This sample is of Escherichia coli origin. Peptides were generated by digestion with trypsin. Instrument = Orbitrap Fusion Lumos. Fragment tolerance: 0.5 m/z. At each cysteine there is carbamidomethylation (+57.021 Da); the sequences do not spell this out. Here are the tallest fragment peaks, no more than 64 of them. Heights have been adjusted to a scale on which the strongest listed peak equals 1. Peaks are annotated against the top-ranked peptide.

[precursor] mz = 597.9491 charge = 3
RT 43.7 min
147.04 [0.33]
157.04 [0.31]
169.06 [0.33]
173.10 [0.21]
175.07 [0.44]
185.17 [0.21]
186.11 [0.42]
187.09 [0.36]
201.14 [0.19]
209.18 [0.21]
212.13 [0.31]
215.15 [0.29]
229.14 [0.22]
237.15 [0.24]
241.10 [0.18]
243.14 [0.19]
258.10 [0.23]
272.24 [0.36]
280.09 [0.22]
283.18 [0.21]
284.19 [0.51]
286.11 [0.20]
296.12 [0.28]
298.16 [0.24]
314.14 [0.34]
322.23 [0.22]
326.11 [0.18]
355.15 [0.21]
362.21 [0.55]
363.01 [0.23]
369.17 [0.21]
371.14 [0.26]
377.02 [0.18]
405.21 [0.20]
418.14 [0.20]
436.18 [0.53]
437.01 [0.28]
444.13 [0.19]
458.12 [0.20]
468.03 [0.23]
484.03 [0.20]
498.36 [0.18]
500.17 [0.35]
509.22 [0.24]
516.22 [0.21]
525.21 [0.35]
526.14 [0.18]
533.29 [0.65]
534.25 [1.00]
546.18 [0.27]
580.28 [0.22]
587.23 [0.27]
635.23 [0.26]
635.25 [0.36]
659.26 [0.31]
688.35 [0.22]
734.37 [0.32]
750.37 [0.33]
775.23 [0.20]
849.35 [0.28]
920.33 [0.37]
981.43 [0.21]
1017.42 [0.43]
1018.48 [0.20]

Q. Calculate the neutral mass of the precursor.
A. Neutral mass = 3 × (m/z − 1.00728) = 1790.825 Da.

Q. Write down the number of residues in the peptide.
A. Residues: 17.

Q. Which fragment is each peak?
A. y1 +K (147.04), y3 +CE (436.18), y5 +AQ (635.25), y6 +V (734.37), y7 +D (849.35), y8 +A (920.33), y9 +P (1017.42), y9²⁺ (509.22), b3 +GGK (243.14), b4 +A (314.14), b6 +PN (525.21), b7 +Y (688.35), y2-H2O (258.10), y3-H2O (418.14), y4-H2O (546.18), b4-H2O (296.12), a3 (215.15), a4 (286.11), y14²⁺ or b8 (775.23), y9+i (1018.48)

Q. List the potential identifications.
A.
1. GGKAPNYSPADVAQCEK (confidence 99%)

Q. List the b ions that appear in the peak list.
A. b3, b4, b6 and b7.

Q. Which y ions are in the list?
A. y1, y3, y5, y6, y7, y8 and y9.